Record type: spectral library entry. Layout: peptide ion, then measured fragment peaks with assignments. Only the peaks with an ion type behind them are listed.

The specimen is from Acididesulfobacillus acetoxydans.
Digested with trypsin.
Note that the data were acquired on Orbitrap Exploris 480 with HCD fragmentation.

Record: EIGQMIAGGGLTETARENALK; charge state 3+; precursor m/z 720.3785
101.072 63 immonium Q
102.056 41 a1
104.053 40 immonium M
129.067 57 int. AG
129.103 215 y1-H2O
130.088 67 y1-NH3
147.113 148 y1
173.093 38 int. TA
186.088 283 int. GQ
215.140 541 a2
217.139 85 int. MI-CO
225.125 88 b2-H2O
243.136 77 b2
244.094 57 int. EN
245.133 40 int. MI
260.199 80 y2
299.173 152 int. IGQ
317.132 108 int. GQM
410.205 268 b4-H2O
428.218 78 b4
445.285 35 y4
541.246 154 b5-H2O
559.257 57 b5
651.857 42 y12(2+)
672.341 43 b6
680.372 92 y13(2+)
699.875 33 y14-H2O(2+)
708.879 552 y14(2+)
735.405 34 y15-H2O(2+)
744.399 999 y15(2+)
800.941 592 y16(2+)
866.462 360 y17(2+)
902.508 78 y8
921.494 39 y18-H2O(2+)
930.504 39 y18(2+)
950.488 81 y19-NH3(2+)
959.002 337 y19(2+)
1031.563 53 y9
1132.608 132 y10
1342.686 60 y13-NH3
1359.728 39 y13
1416.761 85 y14
1487.795 86 y15
Reliability: firm, 99%

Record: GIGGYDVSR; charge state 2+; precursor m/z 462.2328
136.076 69 immonium Y
143.119 793 a2
171.114 134 b2
175.120 59 y1
228.136 21 b3
245.125 16 y2-NH3
262.153 27 y2
278.115 13 int. GGY
285.156 11 b4
320.161 20 y5(2+)
361.222 102 y3
393.144 25 int. GGYD
453.229 62 precursor-H2O(2+)
476.248 116 y4
639.311 64 y5
696.336 90 y6
735.343 14 y7-H2O
736.333 26 y7-NH3
753.356 999 y7
Reliability: good, 90%